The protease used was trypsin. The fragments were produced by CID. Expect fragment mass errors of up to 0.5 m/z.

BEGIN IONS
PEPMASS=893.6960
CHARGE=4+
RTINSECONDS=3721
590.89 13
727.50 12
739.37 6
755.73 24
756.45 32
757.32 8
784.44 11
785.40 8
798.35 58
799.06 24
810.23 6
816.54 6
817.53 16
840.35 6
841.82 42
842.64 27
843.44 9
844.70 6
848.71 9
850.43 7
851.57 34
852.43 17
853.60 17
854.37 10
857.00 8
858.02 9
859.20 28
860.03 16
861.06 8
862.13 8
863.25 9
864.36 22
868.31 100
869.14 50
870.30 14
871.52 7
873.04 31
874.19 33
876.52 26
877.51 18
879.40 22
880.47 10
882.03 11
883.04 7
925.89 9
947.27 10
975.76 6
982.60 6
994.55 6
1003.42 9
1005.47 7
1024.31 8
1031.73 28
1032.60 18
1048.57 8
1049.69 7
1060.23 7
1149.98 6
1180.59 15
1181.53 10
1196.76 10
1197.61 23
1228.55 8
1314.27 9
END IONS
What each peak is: [(798.35, "y23(3+)"), (1031.73, "b19(2+)"), (879.40, "y25(3+)"), (1180.59, "b11"), (590.89, "b11(2+)"), (727.50, "y14(2+)"), (947.27, "y9"), (1196.76, "y23(2+)"), (1181.53, "b11 M+1"), (925.89, "y18(2+) or b17(2+)"), (862.13, "y17(2+)"), (1228.55, "y12"), (850.43, "y8"), (1060.23, "b20(2+)"), (739.37, "b14(2+)"), (982.60, "y19(2+)"), (994.55, "b10")]
Best hit: AQVHVSEEGGE(+57.02)PEAMLQVLGPKPALPEGTEDTAK - 10%; alternatively (+57.02)-AQVHVSEEGGEPEAMLQVLGPKPALPEGTEDTAK - 10%; alternatively AQVH(+57.02)VSEEGGEPEAMLQVLGPKPALPEGTEDTAK - 5%
Precursor neutral mass: 3570.755 Da